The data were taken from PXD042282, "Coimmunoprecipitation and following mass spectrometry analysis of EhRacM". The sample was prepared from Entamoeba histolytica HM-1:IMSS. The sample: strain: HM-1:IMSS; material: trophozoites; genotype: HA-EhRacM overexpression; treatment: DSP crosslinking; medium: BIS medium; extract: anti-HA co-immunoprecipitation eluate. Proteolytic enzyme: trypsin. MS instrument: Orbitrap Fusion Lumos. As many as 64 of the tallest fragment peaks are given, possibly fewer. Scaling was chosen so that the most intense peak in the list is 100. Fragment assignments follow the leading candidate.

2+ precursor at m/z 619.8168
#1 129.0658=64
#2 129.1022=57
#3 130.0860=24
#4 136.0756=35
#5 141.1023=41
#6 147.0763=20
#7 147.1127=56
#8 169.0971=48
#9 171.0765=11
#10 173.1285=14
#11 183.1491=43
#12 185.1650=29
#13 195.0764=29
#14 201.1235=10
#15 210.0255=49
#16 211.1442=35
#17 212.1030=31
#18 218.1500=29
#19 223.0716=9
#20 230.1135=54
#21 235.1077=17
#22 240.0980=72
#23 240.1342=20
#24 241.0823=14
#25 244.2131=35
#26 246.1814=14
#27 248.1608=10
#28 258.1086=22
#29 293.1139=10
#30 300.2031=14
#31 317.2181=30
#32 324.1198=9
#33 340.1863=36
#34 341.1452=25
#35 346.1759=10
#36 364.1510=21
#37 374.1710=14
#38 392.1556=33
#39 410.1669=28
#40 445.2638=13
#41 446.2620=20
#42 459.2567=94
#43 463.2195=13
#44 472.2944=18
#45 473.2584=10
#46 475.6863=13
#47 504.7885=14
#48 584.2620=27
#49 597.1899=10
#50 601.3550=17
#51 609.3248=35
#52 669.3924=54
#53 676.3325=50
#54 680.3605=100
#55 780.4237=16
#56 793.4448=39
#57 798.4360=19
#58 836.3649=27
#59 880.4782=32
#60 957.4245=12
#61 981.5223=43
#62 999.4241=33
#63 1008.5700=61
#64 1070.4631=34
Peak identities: 147.11 y1 +K, 218.15 y2 +A, 317.22 y3 +V, 446.26 y4 +E, 609.32 y5 +Y, 680.36 y6 +A, 793.44 y7 +I, 880.48 y8 +S, 981.52 y9 +T, 258.11 b2 +EQ, 129.10 y1-H2O, 130.09 y1-NH3, 201.12 y2-NH3, 240.10 b2-H2O, 241.08 b2-NH3, 341.15 b3-H2O, 230.11 a2, 364.15 int(AYE), 463.22 int(AYEV), 136.08 immonium Y
Top candidate: EQTSIAYEVAK
Assignment confidence: 99%
Modifications: none; Precursor mass error: +0.0 ppm; Intensity explained: 38%; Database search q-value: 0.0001; Measured neutral mass: 1237.619 Da